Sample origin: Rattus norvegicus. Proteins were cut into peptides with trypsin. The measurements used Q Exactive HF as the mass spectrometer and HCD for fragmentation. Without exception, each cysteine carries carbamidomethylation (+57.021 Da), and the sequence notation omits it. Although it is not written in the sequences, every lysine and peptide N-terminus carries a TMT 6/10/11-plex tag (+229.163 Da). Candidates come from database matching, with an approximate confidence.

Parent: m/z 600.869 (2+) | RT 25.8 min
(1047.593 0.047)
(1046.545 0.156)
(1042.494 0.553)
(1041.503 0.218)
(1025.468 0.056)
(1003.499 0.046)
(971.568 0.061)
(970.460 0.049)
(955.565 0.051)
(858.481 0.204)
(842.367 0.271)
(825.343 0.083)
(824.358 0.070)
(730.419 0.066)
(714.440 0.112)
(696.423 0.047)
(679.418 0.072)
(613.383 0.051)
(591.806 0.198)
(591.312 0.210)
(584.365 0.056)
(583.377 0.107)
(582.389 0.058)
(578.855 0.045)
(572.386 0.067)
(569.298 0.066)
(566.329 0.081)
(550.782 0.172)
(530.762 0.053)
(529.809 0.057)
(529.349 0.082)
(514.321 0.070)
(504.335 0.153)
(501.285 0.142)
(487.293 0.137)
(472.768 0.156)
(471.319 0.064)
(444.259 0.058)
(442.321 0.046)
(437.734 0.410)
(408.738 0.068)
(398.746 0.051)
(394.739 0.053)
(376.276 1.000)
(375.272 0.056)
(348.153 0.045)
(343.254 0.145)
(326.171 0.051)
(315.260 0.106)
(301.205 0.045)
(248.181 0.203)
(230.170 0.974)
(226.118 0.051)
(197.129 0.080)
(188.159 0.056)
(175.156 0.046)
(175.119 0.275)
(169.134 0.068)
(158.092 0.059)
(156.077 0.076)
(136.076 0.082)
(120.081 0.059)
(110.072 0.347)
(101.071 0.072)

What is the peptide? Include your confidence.
  IQAATLQAR	0.99

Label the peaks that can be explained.
175.119 [y1+] | 487.293 [y4+] | 730.419 [y7+] | 858.481 [y8+] | 343.254 [b1+] | 471.319 [b2+] | 613.383 [b4+] | 714.440 [b5+] | 955.565 [b7+] | 158.092 [y1-NH3+] | 696.423 [b5-H2O+] | 315.260 [a1+] | 101.071 [Q immonium] | 230.170 [tag ion]

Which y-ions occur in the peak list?
y1, y4, y7 and y8.